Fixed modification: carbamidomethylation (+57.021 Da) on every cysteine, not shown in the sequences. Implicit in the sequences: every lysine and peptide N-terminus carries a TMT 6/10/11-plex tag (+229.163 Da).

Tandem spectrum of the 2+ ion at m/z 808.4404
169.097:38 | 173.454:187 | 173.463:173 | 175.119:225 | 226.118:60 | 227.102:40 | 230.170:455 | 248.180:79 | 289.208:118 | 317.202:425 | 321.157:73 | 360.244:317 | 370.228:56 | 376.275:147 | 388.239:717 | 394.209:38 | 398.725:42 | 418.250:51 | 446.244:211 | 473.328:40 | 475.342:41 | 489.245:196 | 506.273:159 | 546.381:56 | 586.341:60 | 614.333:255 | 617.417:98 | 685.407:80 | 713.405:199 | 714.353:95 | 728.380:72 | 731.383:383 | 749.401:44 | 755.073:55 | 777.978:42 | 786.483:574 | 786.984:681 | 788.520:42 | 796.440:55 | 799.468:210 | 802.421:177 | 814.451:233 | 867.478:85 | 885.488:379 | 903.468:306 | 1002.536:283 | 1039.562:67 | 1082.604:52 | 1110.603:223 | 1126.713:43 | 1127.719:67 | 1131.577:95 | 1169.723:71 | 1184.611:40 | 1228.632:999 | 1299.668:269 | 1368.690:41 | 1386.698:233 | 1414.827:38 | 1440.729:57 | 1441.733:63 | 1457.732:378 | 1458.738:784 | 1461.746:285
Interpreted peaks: {"int. AP": 169.097, "y1": 175.119, "int. APG": 226.118, "int. PE": 227.102, "intact tag": 230.170, "a1": 289.208, "b1": 317.202, "y2-NH3": 321.157, "a2": 360.244, "b2-H2O": 370.228, "b2": 388.239, "int. PGAPA": 394.209, "y4-NH3": 489.245, "y4": 506.273, "a4": 586.341, "b4": 614.333, "a5": 685.407, "b5": 713.405, "y7-NH3": 714.353, "y7": 731.383, "b6-H2O": 796.440, "y8": 802.421, "b6": 814.451, "b7-H2O": 867.478, "b7": 885.488, "y9": 903.468, "y10": 1002.536, "b9": 1039.562, "a10": 1082.604, "b10": 1110.603, "y11": 1131.577, "y12": 1228.632, "y13": 1299.668}
Hits: {"SAPEVTAPGAPAYR": "99%"}
Mods: only the fixed ones
Matched intensity: 59%
Bonds covered: 10 of 13
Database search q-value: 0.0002
Source protein: Unconventional myosin-Va (MYO5A, Q9Y4I1)
Taxon: Homo sapiens
Precursor neutral mass: 1614.866 Da

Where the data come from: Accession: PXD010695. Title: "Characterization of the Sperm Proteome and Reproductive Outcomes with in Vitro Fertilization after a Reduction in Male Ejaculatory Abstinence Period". The sample originates from Homo sapiens. Conditions of this sample: material: sperm from semen; clinical group: normal. Digestion: trypsin. Acquired on Orbitrap Fusion with HCD.